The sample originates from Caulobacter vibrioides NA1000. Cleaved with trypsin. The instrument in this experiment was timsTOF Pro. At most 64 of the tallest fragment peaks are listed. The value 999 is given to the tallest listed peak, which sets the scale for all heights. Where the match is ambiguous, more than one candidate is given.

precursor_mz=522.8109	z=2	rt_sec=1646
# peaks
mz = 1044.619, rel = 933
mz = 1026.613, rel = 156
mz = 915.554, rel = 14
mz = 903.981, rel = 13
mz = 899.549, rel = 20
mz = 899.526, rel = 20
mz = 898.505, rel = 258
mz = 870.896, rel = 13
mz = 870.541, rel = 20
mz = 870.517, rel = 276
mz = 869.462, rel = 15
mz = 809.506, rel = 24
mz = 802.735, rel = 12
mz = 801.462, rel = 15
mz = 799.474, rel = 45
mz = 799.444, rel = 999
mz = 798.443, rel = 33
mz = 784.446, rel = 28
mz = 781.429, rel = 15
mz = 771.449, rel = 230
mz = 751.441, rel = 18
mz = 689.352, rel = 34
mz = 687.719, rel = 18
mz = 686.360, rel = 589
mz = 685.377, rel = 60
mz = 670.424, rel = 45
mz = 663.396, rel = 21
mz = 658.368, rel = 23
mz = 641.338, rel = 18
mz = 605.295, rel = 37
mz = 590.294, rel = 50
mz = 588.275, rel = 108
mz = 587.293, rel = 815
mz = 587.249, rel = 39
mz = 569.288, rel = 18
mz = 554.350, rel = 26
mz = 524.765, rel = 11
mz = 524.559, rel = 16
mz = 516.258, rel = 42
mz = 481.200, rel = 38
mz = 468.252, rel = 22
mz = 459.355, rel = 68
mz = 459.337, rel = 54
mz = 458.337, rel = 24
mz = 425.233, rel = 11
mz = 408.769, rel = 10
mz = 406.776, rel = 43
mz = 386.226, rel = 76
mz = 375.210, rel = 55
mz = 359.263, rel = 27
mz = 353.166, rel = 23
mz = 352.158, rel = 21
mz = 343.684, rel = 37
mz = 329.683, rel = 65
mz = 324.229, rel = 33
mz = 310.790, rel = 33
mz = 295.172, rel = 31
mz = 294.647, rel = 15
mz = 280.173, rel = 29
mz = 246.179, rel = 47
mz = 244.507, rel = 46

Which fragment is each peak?
| m/z | ion |
|---|---|
| 246.18 | y2 |
| 359.26 | y3 |
| 458.34 | y4 |
| 670.42 | y6 |
| 375.21 | b3 |
| 587.29 | b5 |
| 686.36 | b6 |
| 343.68 | b6^2+ |
| 799.44 | b7 |
| 898.51 | b8 |
| 569.29 | b5-H2O |
| 781.43 | b7-H2O |
| 658.37 | a6 |
| 771.45 | a7 |
| 870.52 | a8 |
| 1044.62 | p |
| 468.25 | internal RPDV |
| 516.26 | internal FRPD |

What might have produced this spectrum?
AFRPDVLVK - very strong, 98%

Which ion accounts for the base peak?
Identity of m/z 799.444: b7 - the first 7 residues (AFRPDVL), charge 1+.

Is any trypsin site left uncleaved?
No missed sites.